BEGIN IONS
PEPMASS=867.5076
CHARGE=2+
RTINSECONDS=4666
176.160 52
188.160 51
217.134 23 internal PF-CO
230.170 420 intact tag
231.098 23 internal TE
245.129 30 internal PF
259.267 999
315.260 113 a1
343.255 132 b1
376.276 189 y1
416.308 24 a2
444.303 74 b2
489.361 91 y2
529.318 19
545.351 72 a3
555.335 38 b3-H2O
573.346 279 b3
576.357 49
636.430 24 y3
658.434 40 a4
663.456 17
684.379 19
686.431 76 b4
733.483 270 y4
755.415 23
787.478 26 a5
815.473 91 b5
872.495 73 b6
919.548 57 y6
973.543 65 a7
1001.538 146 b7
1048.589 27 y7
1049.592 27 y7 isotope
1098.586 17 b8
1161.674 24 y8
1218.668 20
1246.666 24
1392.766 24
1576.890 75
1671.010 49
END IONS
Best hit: [+229.1629]-LTEIEGEPFLK[+229.1629]
Match probability: 99%
Could also be: none in contention
Modified residues: a TMT 6/10/11-plex tag on the N-terminus and a TMT 6/10/11-plex tag on K11 | Formula: C75[13C]8H134N14[15N]2O23 | Error: -0.6 ppm | Bonds covered: 10 of 10 | Protein match: Spore coat protein S (cotS, P46914) | Location: 222-232 | Organism: Bacillus subtilis | Precursor neutral mass: 1733.001 Da | Order not shown by the fragments: none

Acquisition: The biological source of the sample is Bacillus subtilis PY79. The sample: strain: PY79; material: mature spores; extract: high pH reversed-phase peptide fraction; fraction: 4. Protease for the digest: trypsin. The experiment used Orbitrap Fusion as its mass spectrometer.